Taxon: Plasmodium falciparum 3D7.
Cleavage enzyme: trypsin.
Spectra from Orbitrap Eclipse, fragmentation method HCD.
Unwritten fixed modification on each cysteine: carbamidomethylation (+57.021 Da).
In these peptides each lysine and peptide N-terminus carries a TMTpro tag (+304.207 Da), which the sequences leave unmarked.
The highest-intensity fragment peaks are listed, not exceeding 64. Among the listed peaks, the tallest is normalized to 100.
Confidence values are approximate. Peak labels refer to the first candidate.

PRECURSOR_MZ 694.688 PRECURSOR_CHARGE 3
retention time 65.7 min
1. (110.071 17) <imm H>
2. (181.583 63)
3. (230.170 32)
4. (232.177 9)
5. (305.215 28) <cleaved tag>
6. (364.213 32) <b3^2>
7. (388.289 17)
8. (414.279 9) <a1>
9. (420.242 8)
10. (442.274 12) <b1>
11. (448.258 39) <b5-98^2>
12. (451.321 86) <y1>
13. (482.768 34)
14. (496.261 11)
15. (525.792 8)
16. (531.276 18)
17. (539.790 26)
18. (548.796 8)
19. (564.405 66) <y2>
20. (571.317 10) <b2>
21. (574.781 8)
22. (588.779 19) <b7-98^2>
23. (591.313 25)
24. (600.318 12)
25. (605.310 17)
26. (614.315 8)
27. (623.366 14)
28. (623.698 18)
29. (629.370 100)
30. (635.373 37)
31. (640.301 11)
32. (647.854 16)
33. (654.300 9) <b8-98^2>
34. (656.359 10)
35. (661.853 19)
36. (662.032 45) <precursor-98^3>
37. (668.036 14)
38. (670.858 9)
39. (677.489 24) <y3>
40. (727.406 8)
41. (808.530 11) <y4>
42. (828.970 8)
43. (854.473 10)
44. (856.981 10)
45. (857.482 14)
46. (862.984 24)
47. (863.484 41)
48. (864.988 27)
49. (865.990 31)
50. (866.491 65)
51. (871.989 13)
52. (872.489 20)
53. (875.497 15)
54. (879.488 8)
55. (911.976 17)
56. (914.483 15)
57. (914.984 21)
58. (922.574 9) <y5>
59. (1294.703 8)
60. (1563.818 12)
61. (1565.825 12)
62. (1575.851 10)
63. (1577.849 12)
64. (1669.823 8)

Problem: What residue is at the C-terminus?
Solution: Lysine (K)

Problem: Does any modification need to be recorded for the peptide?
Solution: Yes. To report: phosphorylation on S5 and phosphorylation on S6.

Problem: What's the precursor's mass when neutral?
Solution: 2081.042 Da, i.e. (m/z − 1.00728) × 3.

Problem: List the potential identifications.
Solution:
1. HERVS(ph)S(ph)NMIIK	99%

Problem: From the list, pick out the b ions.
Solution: b1, b2 and b3.

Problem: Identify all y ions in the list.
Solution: y1, y2, y3, y4 and y5.